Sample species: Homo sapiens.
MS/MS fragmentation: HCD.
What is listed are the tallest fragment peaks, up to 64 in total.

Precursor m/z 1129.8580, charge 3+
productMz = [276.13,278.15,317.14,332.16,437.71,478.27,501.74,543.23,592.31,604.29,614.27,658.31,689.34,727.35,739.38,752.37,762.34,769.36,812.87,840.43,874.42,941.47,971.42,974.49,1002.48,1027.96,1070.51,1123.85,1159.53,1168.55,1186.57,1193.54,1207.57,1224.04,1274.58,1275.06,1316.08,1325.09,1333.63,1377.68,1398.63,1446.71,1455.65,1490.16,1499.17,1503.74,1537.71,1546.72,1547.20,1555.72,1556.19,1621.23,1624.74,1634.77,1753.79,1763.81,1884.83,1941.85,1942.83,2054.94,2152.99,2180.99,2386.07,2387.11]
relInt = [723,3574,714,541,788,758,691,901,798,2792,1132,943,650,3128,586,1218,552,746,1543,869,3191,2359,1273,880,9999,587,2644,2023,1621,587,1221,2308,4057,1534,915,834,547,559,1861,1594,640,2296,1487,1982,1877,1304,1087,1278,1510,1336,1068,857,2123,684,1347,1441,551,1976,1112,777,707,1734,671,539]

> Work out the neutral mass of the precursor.
3386.552 Da [(m/z − 1.00728) × 3].

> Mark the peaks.
| m/z | ion |
|---|---|
| 278.15 | y2 +MK |
| 478.27 | y4 +SI |
| 592.31 | y5 +N |
| 739.38 | y6 +F |
| 840.43 | y7 +T |
| 941.47 | y8 +T |
| 1070.51 | y9 +E |
| 1207.57 | y10 +H |
| 604.29 | y10^2 |
| 1377.68 | y12 +GI |
| 689.34 | y12^2 |
| 1537.71 | y13 +C[Carbamidomethyl] |
| 769.36 | y13^2 |
| 1624.74 | y14 +S |
| 812.87 | y14^2 |
| 1753.79 | y15 +E |
| 1884.83 | y16 +M |
| 1941.85 | y17 +G |
| 971.42 | y17^2 |
| 2054.94 | y18 +L |
| 1027.96 | y18^2 |
| 2386.07 | y21 +PSF |
| 1193.54 | y21^2 |
| 317.14 | b2 +RC[Carbamidomethyl] |
| 543.23 | b4 +PE |
| 614.27 | b5 +A |
| 727.35 | b6 +L |
| 874.42 | b7 +F |
| 437.71 | b7^2 |
| 1002.48 | b8 +Q |
| 501.74 | b8^2 |
| 1186.57 | b10 +PS |
| 1333.63 | b11 +F |
| 1446.71 | b12 +L |
| 1503.74 | b13 +G |
| 752.37 | b13^2 |
| 1634.77 | b14 +M |
| 1763.81 | b15 +E |
| 2180.99 | b19 |
| 1159.53 | b20^2 +H |
| 1224.04 | b21^2 +E |
| 1274.58 | b22^2 +T |
| 1325.09 | b23^2 +T |
| 1398.63 | b24^2 +F |
| 1455.65 | b25^2 +N |
| 1499.17 | b26^2 +S |
| 1621.23 | b28^2 +IM |
| 1168.55 | b10-H2O |
| 658.31 | b11-H2O^2 |
| 1316.08 | b23-H2O^2 |
| 1490.16 | b26-H2O^2 |
| 1547.20 | b27-NH3^2 |
| 974.49 | a8 |
| 2152.99 | a19 |
| 1123.85 | precursor-H2O^3 |
| 276.13 | int. FQ |
| 332.16 | int. PSF |

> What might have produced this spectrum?
#1 RC[Carbamidomethyl]PEALFQPSFLGMESC[Carbamidomethyl]GIHETTFNSIMK (confidence 0.99)

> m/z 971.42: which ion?
At m/z 971.42: y17^2, corresponding to the last 17 residues (GMESCGIHETTFNSIMK), charge 2+.

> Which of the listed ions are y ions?
y2, y4, y5, y6, y7, y8, y9, y10, y12, y13, y14, y15, y16, y17, y18 and y21.

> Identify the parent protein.
Actin, cytoplasmic 2 (ACTG1, P63261), residues 256 to 284; number of other genes with the same peptide: 1.